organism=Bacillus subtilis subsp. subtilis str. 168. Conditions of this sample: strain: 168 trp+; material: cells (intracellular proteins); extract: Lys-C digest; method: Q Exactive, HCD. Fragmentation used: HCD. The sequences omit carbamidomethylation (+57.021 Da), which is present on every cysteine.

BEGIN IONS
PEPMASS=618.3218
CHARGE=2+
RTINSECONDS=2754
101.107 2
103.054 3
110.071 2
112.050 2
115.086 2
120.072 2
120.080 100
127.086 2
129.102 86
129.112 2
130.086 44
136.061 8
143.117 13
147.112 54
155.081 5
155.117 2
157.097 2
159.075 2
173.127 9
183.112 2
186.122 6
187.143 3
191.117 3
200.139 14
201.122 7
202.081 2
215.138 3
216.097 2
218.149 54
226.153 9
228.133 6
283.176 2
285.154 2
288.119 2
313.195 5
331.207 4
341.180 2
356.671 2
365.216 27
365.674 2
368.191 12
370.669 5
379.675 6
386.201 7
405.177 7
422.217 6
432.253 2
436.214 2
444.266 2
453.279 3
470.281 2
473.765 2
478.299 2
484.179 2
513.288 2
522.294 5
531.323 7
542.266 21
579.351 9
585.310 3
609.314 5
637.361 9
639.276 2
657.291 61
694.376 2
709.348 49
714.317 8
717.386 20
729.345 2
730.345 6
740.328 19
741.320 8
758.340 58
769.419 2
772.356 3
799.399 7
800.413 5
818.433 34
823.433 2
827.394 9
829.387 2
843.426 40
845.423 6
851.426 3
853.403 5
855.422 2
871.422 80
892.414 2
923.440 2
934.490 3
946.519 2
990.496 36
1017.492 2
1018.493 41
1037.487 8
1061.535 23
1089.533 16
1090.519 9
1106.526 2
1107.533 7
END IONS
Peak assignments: 147.112 -> y1 +K | 218.149 -> y2 +A | 365.216 -> y3 +F | 478.299 -> y4 +L | 579.351 -> y5 +T | 694.376 -> y6 +D | 923.440 -> y9 +GGD | 157.097 -> b2 +VG | 313.195 -> b3 +R | 542.266 -> b6 +GGD | 657.291 -> b7 +D | 758.340 -> b8 +T | 379.675 -> b8^2 | 871.422 -> b9 +L | 436.214 -> b9^2 | 1018.493 -> b10 +F | 1089.533 -> b11 +A | 130.086 -> y1-NH3 | 200.139 -> y2-H2O | 201.122 -> y2-NH3 | 1061.535 -> y10-H2O | 639.276 -> b7-H2O | 740.328 -> b8-H2O | 741.320 -> b8-NH3 | 370.669 -> b8-H2O^2 | 853.403 -> b9-H2O | 129.102 -> a2 | 730.345 -> a8 | 843.426 -> a9 | 990.496 -> a10 | 609.314 -> precursor-H2O^2 | 187.143 -> internal-TL-CO | 215.138 -> internal-TL | 101.107 -> imm. K | 120.080 -> imm. F | 129.112 -> imm. R
Candidate peptides: {"VGRGGDDTLFAK": "99%"}
PTMs: none
Precursor mass error: -1.3 ppm
Share of listed intensity explained: 71%
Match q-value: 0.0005
Species: Bacillus subtilis
Neutral mass: 1234.629 Da
Order not fixed by the main ion series: V1-G2, G4-D6